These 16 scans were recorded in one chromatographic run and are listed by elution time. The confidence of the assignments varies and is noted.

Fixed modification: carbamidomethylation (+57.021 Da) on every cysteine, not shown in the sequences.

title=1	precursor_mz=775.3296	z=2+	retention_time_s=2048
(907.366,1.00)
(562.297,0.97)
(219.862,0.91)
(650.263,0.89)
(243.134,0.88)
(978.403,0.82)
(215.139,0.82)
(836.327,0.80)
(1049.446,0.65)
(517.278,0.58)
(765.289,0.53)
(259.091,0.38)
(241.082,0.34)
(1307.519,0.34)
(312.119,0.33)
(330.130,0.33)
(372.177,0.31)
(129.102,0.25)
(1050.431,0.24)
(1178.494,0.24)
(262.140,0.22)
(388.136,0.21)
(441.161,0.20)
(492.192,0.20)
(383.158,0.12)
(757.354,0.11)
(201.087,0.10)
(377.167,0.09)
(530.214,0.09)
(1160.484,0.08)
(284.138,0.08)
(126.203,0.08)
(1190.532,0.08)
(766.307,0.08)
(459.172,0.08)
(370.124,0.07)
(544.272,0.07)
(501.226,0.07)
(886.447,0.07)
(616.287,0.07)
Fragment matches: 262.14 is y2+ +DK, 377.17 is y3+ +D, 492.19 is y4+ +D, 650.26 is y6+ +GT, 765.29 is y7+ +D, 836.33 is y8+ +A, 907.37 is y9+ +A, 978.40 is y10+ +A, 1049.45 is y11+ +A, 1178.49 is y12+ +E, 1307.52 is y13+ +E, 243.13 is b2+ +IE, 372.18 is b3+ +E, 501.23 is b4+ +E, 129.10 is y1-H2O+, 1160.48 is y12-H2O+, 215.14 is a2+, 201.09 is internal-EA, 241.08 is internal-EE-H2O, 259.09 is internal-EE, 312.12 is internal-EEA-H2O, 330.13 is internal-EEA, 370.12 is internal-EEE-H2O, 388.14 is internal-EEE, 459.17 is internal-EEEA
Candidate: IEEEAAAADGTDDDK
Match confidence: very strong
Lower-ranked matches: n/a
Modifications: none

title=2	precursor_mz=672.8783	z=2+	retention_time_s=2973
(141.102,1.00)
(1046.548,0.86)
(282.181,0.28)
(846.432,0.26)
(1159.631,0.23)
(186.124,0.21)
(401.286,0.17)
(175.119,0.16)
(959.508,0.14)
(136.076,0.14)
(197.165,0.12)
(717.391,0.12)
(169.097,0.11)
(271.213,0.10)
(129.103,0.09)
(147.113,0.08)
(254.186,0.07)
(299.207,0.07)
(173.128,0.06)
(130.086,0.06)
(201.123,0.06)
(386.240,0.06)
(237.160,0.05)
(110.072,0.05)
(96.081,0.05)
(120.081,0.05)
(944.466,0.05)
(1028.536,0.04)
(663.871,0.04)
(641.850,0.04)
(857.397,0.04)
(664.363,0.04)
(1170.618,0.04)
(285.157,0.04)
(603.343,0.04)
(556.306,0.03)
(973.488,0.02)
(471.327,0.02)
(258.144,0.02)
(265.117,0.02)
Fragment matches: 175.12 is y1+ +R, 846.43 is y8+, 959.51 is y9+ +L, 1046.55 is y10+ +S, 1159.63 is y11+ +L, 186.12 is b2+ +GK, 299.21 is b3+ +L, 386.24 is b4+ +S, 1028.54 is y10-H2O+, 169.10 is b2-NH3+, 282.18 is b3-NH3+, 271.21 is a3+, 663.87 is precursor-H2O++, 664.36 is precursor-NH3++, 173.13 is internal-LS-CO, 201.12 is internal-LS
Candidate: GKLSLVDLAGSER
Match confidence: strong
Lower-ranked matches: n/a
Modifications: none

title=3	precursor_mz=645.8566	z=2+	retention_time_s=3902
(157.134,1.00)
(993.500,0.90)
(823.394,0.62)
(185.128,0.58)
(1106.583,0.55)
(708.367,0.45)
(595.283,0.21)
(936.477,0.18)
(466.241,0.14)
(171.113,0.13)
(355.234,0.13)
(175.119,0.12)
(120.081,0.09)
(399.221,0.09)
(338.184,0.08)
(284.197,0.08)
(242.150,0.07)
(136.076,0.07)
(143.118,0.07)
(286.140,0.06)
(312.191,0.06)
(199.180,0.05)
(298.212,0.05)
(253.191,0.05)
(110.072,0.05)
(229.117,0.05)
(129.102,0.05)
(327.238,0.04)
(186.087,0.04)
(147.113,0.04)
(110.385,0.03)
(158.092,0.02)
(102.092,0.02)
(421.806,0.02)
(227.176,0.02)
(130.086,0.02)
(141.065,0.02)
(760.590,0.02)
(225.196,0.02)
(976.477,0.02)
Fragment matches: 175.12 is y1+ +R, 338.18 is y2+ +Y, 466.24 is y3+ +Q, 595.28 is y4+ +E, 708.37 is y5+ +L, 823.39 is y6+ +D, 936.48 is y7+ +L, 993.50 is y8+ +G, 1106.58 is y9+ +L, 185.13 is b2+ +AI, 298.21 is b3+ +L, 355.23 is b4+ +G, 158.09 is y1-NH3+, 976.48 is y8-NH3+, 157.13 is a2+, 327.24 is a4+, 143.12 is internal-LG-CO, 171.11 is internal-LG, 199.18 is internal-IL-CO, 227.18 is internal-IL, 229.12 is internal-LD, 284.20 is internal-ILG, 286.14 is internal-GLD, 399.22 is internal-LGLD, 136.08 is Y immonium
Candidate: AILGLDLEQYR
Match confidence: very strong
Lower-ranked matches: n/a
Modifications: none

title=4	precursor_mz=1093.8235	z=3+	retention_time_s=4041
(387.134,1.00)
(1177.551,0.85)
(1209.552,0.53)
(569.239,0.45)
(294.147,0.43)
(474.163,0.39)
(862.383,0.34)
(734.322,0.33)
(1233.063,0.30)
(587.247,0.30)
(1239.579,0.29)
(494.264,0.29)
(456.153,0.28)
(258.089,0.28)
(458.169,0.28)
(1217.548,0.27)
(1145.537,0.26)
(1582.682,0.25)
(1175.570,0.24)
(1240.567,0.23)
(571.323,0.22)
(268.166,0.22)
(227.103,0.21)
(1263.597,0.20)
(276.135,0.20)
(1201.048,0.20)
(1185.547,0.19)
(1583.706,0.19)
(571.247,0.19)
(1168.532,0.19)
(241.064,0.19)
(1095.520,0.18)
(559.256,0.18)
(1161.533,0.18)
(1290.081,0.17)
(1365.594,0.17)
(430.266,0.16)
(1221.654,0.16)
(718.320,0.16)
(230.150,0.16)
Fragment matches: 294.15 is y2+ +M[+15.9949]K, 494.26 is y4+ +SI, 1239.58 is y10+, 1209.55 is y21++, 258.09 is b2+ +CP, 387.13 is b3+ +E, 474.16 is b4+ +S, 587.25 is b5+ +L, 734.32 is b6+ +F, 862.38 is b7+ +Q, 230.15 is y2-CH4SO+, 276.14 is y2-H2O+, 430.27 is y4-CH4SO+, 1175.57 is y10-CH4SO+, 1177.55 is y21-CH4SO++, 1201.05 is y21-NH3++, 456.15 is b4-H2O+, 569.24 is b5-H2O+, 559.26 is a5+, 227.10 is internal-PE
Candidate: CPESLFQPSFLGM[+15.9949]EACGIHETTYNSIM[+15.9949]K
Match confidence: strong
Lower-ranked matches: n/a
Modifications: oxidation on M13 and oxidation on M27

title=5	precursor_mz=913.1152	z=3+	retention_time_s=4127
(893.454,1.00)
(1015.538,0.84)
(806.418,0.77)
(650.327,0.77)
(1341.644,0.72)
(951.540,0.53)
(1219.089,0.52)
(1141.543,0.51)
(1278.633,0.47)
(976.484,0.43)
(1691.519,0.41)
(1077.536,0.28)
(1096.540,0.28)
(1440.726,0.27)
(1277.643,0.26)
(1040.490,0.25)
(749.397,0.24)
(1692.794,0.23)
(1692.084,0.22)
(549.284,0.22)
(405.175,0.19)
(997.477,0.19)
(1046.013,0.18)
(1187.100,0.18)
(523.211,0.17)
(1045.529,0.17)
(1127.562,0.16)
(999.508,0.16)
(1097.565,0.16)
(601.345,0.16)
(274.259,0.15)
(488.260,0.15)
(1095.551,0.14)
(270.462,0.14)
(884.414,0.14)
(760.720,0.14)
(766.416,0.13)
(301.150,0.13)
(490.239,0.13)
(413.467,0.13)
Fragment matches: 549.28 is y4+, 650.33 is y5+ +T, 749.40 is y6+ +V, 806.42 is y7+ +G, 893.45 is y8+ +S, 1040.49 is y9+ +M[+15.9949], 1141.54 is y10+ +T, 1341.64 is y12+ +SL, 1440.73 is y13+ +V, 1045.53 is y19++, 1219.09 is y22++ +PSY, 301.15 is b3+ +VSN, 976.48 is y9-CH4SO+, 1077.54 is y10-CH4SO+, 1187.10 is y22-CH4SO++, 405.18 is internal-PSYG
Candidate: VSNPSYGDLNHLVSLTM[+15.9949]SGVTTCLR
Match confidence: strong
Lower-ranked matches: n/a
Modifications: oxidation on M17

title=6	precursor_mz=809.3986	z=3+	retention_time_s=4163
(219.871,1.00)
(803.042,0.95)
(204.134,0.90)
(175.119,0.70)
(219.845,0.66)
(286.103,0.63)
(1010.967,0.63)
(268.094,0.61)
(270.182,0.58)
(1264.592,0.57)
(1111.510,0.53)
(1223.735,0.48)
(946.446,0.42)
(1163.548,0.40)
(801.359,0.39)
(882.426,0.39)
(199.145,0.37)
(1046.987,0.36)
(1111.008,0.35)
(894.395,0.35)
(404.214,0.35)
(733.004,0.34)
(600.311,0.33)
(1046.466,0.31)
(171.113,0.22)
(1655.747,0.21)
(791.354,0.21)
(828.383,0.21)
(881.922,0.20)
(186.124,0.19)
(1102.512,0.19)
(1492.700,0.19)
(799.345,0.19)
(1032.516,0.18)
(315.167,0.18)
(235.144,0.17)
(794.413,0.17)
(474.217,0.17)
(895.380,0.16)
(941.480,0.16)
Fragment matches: 600.31 is y5+, 1163.55 is y10+, 1264.59 is y11+ +T, 1492.70 is y13+ +DI, 1655.75 is y14+ +Y, 828.38 is y14++, 474.22 is b5+, 286.10 is b3-H2O+
Candidate: DSTVAVVVYDITNTNSFHQTSK
Match confidence: strong
Lower-ranked matches: n/a
Modifications: none

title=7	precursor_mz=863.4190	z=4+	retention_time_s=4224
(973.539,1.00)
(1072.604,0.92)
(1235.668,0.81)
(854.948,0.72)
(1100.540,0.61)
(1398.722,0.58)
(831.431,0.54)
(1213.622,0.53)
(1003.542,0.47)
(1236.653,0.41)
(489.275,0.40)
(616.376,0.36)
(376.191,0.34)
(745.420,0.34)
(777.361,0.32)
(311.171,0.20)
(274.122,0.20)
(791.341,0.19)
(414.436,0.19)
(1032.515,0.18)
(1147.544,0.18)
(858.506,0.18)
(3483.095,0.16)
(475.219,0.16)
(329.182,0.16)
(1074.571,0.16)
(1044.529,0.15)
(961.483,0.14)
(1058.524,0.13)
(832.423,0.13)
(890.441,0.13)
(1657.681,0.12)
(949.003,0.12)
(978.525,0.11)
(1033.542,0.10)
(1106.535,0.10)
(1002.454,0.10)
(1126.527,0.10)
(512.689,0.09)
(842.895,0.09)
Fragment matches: 376.19 is y3+ +SNR, 489.28 is y4+ +I, 831.43 is y7+ +NEV, 1044.53 is y9+ +NV, 791.34 is b6+, 1100.54 is b9+ +PLV, 1213.62 is b10+ +I
Candidate: LYDDHFPLVIWQTGSGTQSNM[+15.9949]NVNEVISNR
Match confidence: weak
Lower-ranked matches: n/a
Likely interfering peptide: QSLYYVDLEAGSLLR, charge 2, m/z 863.96; its peaks: 329.18 is b3+, 616.38 is y6+, 745.42 is y7+, 858.51 is y8+, 1072.60 is y10+, 1235.67 is y11+, 1398.72 is y12+

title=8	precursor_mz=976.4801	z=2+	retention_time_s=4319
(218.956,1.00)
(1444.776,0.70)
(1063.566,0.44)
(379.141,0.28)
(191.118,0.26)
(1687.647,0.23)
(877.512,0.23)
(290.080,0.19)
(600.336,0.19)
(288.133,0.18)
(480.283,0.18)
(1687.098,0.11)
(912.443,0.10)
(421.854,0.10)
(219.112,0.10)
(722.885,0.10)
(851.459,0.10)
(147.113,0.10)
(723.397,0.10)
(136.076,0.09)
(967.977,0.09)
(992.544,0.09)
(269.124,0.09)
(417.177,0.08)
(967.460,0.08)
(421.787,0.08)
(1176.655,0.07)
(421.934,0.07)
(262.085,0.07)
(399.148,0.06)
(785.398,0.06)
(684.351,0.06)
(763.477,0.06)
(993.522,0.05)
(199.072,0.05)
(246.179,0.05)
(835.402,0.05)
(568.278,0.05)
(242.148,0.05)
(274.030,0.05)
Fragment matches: 147.11 is y1+ +K, 246.18 is y2+ +V, 480.28 is y4+ +SF, 763.48 is y7+ +GLL, 877.51 is y8+ +N, 992.54 is y9+ +D, 1063.57 is y10+ +A, 1176.66 is y11+ +I, 1444.78 is y14+ +PGN, 722.89 is y14++, 219.11 is b2+ +AF, 379.14 is b3+ +C, 191.12 is a2+, 967.46 is precursor-H2O++, 967.98 is precursor-NH3++, 262.09 is internal-CE-CO, 269.12 is internal-PGN, 290.08 is internal-CE
Candidate: AFCEPGNIADNGLLSFVK
Match confidence: very strong
Lower-ranked matches: n/a
Modifications: only the fixed ones

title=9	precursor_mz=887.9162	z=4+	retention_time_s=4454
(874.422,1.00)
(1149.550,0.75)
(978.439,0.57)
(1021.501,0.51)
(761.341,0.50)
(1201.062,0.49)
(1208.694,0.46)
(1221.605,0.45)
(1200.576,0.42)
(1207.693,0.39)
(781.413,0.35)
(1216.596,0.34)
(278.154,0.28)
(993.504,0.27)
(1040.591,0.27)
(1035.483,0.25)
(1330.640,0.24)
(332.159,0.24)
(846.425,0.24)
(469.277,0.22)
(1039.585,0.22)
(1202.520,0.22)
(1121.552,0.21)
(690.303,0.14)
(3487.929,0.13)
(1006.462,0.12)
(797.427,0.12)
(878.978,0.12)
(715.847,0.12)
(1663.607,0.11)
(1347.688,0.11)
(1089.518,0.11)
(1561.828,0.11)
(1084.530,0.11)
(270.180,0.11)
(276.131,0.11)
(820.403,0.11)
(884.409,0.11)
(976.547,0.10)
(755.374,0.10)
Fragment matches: 278.15 is y2+ +MK, 755.37 is y6+, 1084.53 is y9+ +ETV, 1221.61 is y10+ +H, 884.41 is y15++, 978.44 is y17++ +GM, 1200.58 is y21++, 690.30 is b5+, 761.34 is b6+ +A, 874.42 is b7+ +L, 1021.50 is b8+ +F, 1149.55 is b9+ +Q, 846.43 is a7+, 993.50 is a8+, 1121.55 is a9+, 332.16 is internal-PSF
Candidate: FRCPEALFQPSFLGMESCGIHETVYNSIMK
Match confidence: strong
Lower-ranked matches: n/a
Modifications: only the fixed ones

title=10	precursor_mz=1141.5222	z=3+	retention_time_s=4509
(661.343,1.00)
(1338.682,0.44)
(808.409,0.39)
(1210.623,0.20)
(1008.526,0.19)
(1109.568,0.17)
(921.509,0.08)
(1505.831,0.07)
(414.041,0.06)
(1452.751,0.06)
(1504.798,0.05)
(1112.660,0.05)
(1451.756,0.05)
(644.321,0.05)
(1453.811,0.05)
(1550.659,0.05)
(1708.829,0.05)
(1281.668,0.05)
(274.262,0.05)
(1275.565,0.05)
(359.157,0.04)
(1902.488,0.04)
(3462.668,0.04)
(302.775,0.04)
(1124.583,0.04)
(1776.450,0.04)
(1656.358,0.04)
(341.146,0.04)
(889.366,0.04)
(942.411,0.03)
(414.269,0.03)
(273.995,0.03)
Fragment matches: 661.34 is y5+, 808.41 is y6+ +F, 1008.53 is y8+ +SL, 1109.57 is y9+ +T, 1210.62 is y10+ +T, 1281.67 is y11+ +A, 1338.68 is y12+ +G, 1451.76 is y13+ +I, 359.16 is b4+, 644.32 is y5-NH3+, 341.15 is b4-H2O+, 1275.57 is b13-H2O+, 1452.75 is y13+ iso1
Candidate: GVDSISCTGMATICNM[+15.9949]GAEIGATTSLFPFNQR
Match confidence: moderate
Lower-ranked matches: GVDSISCTGM[+15.9949]ATICNMGAEIGATTSLFPFNQR - very weak
The doubt is over which residue is modified.

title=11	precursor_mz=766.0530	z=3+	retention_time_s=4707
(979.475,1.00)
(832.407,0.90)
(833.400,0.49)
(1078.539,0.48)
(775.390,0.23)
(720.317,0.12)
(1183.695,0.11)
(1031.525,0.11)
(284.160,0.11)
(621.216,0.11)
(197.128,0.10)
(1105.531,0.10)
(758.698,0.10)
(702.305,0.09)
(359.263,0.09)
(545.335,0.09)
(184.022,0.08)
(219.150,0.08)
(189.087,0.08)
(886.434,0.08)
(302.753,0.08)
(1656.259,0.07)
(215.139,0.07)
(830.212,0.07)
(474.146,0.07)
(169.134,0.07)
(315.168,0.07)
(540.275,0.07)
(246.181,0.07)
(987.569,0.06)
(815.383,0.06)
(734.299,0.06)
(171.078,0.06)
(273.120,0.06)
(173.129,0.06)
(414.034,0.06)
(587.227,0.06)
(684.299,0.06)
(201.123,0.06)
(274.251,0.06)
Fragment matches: 246.18 is y2+ +VK, 359.26 is y3+ +L, 545.34 is y5+ +AD, 775.39 is y7+ +DD, 832.41 is y8+ +G, 979.48 is y9+ +F, 1078.54 is y10+ +V, 189.09 is b2+ +ST, 720.32 is b7+, 833.40 is b8+ +I, 1105.53 is b12+, 171.08 is b2-H2O+, 284.16 is b3-H2O+, 702.31 is b7-H2O+, 815.38 is b8-H2O+, 886.43 is b9-H2O+, 197.13 is internal-TL-H2O, 215.14 is internal-TL, 273.12 is internal-ASGG, 315.17 is internal-SGGI
Candidate: STLTDMAIASGGIVFGDDADLVK
Match confidence: very strong
Lower-ranked matches: n/a
Modifications: none

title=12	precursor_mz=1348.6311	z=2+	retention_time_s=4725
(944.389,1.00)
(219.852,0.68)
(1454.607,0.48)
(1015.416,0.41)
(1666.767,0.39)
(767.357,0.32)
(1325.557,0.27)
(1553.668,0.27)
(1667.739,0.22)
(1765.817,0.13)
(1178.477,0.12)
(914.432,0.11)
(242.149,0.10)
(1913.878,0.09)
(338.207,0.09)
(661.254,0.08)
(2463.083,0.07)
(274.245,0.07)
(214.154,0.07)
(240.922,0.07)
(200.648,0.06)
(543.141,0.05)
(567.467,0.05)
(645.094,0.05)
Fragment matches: 661.25 is y5+, 944.39 is y7+ +PW, 1015.42 is y8+ +A, 1178.48 is y9+ +Y, 1325.56 is y10+ +F, 1454.61 is y11+ +E, 1553.67 is y12+ +V, 1666.77 is y13+ +L, 1765.82 is y14+ +V, 242.15 is b2+ +QL, 338.21 is b3-NH3+, 767.36 is b7-NH3+, 914.43 is b8-NH3+, 214.15 is a2+
Candidate: QLIADNEFVLVEFYAPWCGHCK
Match confidence: strong
Lower-ranked matches: n/a
Modifications: only the fixed ones

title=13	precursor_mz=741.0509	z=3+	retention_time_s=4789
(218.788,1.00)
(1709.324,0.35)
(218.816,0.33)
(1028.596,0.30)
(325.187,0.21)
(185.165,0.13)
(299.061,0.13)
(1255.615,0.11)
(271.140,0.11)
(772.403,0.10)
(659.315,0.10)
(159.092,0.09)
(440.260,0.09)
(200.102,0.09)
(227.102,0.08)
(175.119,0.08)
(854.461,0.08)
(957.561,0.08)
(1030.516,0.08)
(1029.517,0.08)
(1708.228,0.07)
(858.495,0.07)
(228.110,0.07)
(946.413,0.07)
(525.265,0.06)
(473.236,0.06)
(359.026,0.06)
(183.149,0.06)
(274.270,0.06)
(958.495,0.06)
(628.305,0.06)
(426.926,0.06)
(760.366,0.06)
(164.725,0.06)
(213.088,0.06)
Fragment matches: 473.24 is y3+ +YYK, 659.32 is y4+ +W, 772.40 is y5+ +L, 958.50 is y6+ +W, 1029.52 is y7+ +A, 1255.62 is y9+ +PE, 628.31 is y9++, 185.17 is a2+, 159.09 is W immonium, 1030.52 is y7+ iso1
Candidate: VLGSVGEPINPEAWLWYYK
Match confidence: strong
Lower-ranked matches: n/a
Modifications: none

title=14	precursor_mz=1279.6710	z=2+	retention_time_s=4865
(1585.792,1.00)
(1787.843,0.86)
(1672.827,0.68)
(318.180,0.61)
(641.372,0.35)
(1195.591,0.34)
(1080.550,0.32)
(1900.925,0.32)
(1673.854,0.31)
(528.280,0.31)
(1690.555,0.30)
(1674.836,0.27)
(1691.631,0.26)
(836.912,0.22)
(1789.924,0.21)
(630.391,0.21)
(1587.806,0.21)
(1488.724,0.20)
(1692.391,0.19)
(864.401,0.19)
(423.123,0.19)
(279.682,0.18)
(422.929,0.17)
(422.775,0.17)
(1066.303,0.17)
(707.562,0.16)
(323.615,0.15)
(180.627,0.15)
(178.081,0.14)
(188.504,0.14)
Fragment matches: 630.39 is y6+, 1080.55 is y10+, 1195.59 is y11+ +D, 1488.72 is y14+ +GHV, 1585.79 is y15+ +P, 1672.83 is y16+ +S, 836.91 is y16++, 1787.84 is y17+ +D, 1900.93 is y18+ +I, 318.18 is b3+ +GFL, 528.28 is b5-NH3+, 641.37 is b6-NH3+
Candidate: GFLINLIDSPGHVDFSSEVTAALR
Match confidence: strong
Lower-ranked matches: n/a
Modifications: none

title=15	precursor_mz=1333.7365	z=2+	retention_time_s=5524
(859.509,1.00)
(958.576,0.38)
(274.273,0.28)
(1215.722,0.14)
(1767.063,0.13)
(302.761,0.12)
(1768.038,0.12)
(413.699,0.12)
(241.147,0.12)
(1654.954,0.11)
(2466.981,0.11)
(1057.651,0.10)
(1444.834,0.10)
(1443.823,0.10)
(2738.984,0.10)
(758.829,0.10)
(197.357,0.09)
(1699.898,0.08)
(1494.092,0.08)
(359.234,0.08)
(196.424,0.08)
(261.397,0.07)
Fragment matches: 859.51 is y7+, 958.58 is y8+ +V, 1057.65 is y9+ +V, 1215.72 is y11+ +SA, 1443.82 is y13+ +DI, 1767.06 is y16+ +PLL, 1444.83 is y13+ iso1
Candidate: EGILVGCGNPLLDISAVVPLNFLQK
Match confidence: strong
Lower-ranked matches: n/a
Modifications: only the fixed ones

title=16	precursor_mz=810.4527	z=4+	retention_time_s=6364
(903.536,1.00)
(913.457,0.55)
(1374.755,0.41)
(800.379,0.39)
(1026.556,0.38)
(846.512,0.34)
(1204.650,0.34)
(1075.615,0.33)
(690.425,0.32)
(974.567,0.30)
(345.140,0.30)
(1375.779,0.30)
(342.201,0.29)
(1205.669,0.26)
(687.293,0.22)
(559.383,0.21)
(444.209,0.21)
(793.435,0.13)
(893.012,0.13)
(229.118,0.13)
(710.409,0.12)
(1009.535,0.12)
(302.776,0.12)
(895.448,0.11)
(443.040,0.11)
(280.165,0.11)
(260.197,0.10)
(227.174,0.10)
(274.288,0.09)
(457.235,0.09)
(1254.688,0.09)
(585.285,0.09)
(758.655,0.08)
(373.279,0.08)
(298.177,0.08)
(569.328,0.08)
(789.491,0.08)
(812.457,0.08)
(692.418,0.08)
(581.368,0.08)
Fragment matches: 260.20 is y2+ +IK, 373.28 is y3+ +L, 559.38 is y5+ +SV, 690.43 is y6+ +M, 789.49 is y7+ +V, 846.51 is y8+ +G, 903.54 is y9+ +G, 974.57 is y10+ +A, 1075.62 is y11+ +T, 1204.65 is y12+ +E, 1374.76 is y14+ +GI, 893.01 is y18++, 345.14 is b3+ +SQE, 444.21 is b4+ +V, 687.29 is b6+ +QD, 800.38 is b7+ +L, 913.46 is b8+ +L, 1026.56 is b9+ +L, 895.45 is b8-H2O+, 227.17 is internal-LL, 229.12 is internal-EV, 280.17 is internal-VTP-H2O, 298.18 is internal-VTP, 342.20 is internal-DLL, 581.37 is internal-PLSLGI
Candidate: SQEVQDLLLLDVTPLSLGIETAGGVMSVLIK
Match confidence: very strong
Lower-ranked matches: n/a
Modifications: none

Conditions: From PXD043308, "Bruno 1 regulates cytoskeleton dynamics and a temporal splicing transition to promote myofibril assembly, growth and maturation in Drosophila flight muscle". Organism: Drosophila melanogaster. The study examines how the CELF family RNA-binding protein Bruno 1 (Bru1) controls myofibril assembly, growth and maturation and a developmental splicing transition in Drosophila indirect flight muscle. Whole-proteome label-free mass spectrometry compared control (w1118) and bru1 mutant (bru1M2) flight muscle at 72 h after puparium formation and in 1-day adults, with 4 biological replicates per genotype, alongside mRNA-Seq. Sample details: material: flight muscle. The protease here was trypsin. The peptide ions were fragmented by HCD; the mass spectrometer was Q Exactive HF.